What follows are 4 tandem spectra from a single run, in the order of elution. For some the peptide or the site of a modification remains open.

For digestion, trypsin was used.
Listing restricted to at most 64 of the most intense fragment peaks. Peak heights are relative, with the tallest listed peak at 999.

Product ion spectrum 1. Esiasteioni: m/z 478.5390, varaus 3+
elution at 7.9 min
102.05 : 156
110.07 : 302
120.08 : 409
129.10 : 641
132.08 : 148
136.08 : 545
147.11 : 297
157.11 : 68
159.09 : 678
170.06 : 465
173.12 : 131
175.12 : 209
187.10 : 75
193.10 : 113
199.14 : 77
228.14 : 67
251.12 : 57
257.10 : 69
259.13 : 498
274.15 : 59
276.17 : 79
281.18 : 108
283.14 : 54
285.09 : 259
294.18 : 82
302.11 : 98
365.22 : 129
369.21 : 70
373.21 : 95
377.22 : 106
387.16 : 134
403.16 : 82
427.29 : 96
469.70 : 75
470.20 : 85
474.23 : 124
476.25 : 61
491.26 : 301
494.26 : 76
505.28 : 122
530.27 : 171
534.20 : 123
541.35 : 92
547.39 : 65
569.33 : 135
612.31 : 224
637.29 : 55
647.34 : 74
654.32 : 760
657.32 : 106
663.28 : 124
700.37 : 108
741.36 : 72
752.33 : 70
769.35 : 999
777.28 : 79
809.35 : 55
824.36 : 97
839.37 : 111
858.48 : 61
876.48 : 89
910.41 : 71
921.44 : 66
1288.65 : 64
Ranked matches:
1. DRDM[Oxidation]ENYEAFK (confidence 0.90)
Fragment assignments:
Y immonium: 136.08
F immonium: 120.08
E immonium: 102.05
b(3): 387.16
y(3): 365.22
b(4): 534.20
y(5): 657.32
b(4)-CH4SO: 470.20
y(2): 294.18
b(6): 777.28
y(4): 494.26
y(4)-H2O: 476.25

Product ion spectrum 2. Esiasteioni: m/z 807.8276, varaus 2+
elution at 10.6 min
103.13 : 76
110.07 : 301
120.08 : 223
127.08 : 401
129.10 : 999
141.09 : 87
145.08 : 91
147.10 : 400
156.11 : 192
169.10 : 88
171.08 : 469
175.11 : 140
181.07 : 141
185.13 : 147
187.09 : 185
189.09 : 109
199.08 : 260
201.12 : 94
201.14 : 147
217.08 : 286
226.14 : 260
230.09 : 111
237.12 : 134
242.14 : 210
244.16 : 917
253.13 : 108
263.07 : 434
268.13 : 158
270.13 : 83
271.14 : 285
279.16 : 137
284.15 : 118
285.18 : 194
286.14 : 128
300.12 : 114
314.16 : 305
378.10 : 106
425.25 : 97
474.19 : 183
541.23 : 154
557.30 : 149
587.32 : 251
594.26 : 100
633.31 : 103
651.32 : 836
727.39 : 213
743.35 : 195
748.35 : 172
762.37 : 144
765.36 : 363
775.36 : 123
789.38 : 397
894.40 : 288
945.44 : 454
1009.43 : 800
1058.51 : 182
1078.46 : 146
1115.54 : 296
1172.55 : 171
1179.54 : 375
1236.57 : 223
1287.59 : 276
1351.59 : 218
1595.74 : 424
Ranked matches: none found

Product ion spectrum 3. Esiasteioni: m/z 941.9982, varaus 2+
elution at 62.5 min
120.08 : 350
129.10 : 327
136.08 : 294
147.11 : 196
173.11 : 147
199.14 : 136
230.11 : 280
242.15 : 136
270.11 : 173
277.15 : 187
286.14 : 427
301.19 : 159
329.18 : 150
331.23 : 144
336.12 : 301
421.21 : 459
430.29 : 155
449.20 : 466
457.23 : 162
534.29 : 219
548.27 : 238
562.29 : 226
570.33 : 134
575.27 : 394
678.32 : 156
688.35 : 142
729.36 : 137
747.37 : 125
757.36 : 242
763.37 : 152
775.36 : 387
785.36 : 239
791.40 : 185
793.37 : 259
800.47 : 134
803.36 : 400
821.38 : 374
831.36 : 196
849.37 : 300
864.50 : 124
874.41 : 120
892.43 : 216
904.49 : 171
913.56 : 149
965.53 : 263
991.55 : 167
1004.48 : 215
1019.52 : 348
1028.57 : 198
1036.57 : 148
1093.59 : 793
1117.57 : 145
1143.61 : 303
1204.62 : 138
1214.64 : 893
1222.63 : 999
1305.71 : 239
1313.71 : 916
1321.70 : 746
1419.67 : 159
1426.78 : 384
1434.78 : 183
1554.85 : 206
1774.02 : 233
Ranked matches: unknown
Part of the spectrum fits: TAGVQIVADDLTVTNPLR (2+, m/z 942.01): b(4) 329.18, b(6) 570.33, y(7) 800.47, y(9) 1028.57, y(10) 1143.61, y(11) 1214.64, y(12) 1313.71, y(13) 1426.78, y(14) 1554.85

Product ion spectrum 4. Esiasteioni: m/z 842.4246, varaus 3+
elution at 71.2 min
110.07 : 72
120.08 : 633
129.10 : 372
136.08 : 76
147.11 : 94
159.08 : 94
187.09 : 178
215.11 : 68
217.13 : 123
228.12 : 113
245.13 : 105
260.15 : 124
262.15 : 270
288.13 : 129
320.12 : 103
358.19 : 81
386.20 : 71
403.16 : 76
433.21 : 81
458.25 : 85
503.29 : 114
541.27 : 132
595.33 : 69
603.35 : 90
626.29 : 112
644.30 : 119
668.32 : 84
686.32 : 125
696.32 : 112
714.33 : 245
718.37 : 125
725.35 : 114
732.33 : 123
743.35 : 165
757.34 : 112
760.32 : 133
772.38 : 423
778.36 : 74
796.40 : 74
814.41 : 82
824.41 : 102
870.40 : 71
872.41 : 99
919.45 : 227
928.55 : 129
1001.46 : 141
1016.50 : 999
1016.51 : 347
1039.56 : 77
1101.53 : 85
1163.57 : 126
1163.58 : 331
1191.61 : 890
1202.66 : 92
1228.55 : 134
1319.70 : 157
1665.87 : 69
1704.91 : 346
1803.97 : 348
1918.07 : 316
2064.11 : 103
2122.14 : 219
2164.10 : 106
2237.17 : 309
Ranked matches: unassigned